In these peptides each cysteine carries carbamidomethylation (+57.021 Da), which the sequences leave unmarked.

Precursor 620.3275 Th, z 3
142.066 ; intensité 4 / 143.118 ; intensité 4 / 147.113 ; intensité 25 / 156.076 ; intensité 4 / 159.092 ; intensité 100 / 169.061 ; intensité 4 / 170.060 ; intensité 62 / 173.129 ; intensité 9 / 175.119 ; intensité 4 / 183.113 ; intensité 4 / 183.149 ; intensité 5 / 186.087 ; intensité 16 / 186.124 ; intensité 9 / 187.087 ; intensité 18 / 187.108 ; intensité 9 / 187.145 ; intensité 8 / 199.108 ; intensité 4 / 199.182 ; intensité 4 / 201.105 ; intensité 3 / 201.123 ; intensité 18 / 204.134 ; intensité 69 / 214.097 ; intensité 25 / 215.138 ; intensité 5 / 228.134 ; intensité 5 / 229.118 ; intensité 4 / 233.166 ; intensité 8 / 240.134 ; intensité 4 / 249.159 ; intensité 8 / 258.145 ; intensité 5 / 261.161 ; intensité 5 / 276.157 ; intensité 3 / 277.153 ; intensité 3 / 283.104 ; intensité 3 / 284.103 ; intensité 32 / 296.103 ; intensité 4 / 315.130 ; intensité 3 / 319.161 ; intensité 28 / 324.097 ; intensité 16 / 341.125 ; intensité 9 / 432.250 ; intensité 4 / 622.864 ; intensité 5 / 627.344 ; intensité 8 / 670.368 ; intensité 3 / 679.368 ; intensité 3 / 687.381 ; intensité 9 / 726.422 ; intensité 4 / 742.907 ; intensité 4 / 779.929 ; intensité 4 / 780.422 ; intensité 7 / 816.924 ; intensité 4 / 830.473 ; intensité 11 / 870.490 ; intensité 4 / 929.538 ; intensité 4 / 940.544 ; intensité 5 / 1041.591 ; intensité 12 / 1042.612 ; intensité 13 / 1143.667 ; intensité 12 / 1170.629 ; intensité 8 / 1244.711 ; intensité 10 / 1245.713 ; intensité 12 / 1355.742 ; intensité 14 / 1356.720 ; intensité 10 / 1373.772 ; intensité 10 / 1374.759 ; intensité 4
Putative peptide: WNGQETTLVRELIDGK
Match confidence: 99%
Not ruled out: -
Molecular formula: C81H131N23O27 | Intensity explained: 62% | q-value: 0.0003 | Source protein: Fatty acid binding protein 3 (FABP3, F6Q6W4) | Residues: 98-113 | Measured neutral mass: 1857.961 Da | Stretches of unproven order: W1-N2, G3-Q4, R10-L12
Marked peaks: 147.11 y1; 204.13 y2; 319.16 y3; 432.25 y4; 830.47 y7; 929.54 y8; 1042.61 y9; 1143.67 y10; 1244.71 y11; 622.86 y11^2+; 1373.77 y12; 687.38 y12^2+; 779.93 y14^2+; 186.12 y2-H2O; 187.11 y2-NH3; 1355.74 y12-H2O; 1356.72 y12-NH3; 742.91 y13-NH3^2+; 284.10 b2-NH3; 341.13 b3-NH3; 186.09 internal GQ; 187.15 internal TL-CO; 201.12 internal ID-CO; 215.14 internal TL; 229.12 internal ID; 315.13 internal GQE; 159.09 imm. W; 1245.71 y11 13C

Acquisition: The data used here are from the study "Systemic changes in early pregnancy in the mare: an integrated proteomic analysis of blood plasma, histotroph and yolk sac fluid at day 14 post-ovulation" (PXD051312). The biological material was derived from Equus caballus. Digestion protease: trypsin. Fragmentation was done with HCD.